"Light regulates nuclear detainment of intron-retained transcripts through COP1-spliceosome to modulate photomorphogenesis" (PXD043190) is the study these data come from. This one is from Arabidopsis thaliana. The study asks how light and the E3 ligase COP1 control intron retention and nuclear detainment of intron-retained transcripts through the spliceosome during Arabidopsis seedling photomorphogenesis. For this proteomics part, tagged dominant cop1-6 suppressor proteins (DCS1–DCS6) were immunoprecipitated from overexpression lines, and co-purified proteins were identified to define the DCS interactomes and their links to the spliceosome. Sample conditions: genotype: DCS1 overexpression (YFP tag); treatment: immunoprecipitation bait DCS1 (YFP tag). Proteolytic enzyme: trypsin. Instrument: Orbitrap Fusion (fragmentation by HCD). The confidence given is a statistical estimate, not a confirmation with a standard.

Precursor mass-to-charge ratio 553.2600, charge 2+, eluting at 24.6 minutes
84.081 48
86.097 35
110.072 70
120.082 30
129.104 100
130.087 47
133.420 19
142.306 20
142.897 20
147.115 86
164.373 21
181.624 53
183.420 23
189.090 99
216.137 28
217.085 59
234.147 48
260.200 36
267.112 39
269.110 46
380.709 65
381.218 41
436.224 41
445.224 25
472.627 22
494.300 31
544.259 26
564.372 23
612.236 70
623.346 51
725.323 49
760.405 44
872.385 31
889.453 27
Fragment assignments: 147.115 (y1 +K) | 234.147 (y2 +S) | 381.218 (y3 +F) | 494.300 (y4 +L) | 623.346 (y5 +E) | 760.405 (y6 +H) | 380.709 (y6 2+) | 889.453 (y7 +E) | 445.224 (y7 2+) | 217.085 (b2 +SE) | 612.236 (b5 +EHE) | 725.323 (b6 +L) | 872.385 (b7 +F) | 129.104 (y1-H2O) | 130.087 (y1-NH3) | 216.137 (y2-H2O) | 436.224 (y7-H2O 2+) | 189.090 (a2) | 544.259 (precursor-H2O 2+) | 267.112 (EH internal) | 84.081 (imm K-NH3) | 86.097 (imm L/I) | 110.072 (imm H) | 120.082 (imm F)
Ranked matches:
- SEEHELFSK [secure, 99%]
Modified residues: none
Chemical formula: C48H72N12O18
Mass error: -3.0 ppm
Intensity explained: 81%
Bond coverage: 7 of 8
Peptide ends: one end was not made by the enzyme
Residues whose order the peaks leave open: S1-E2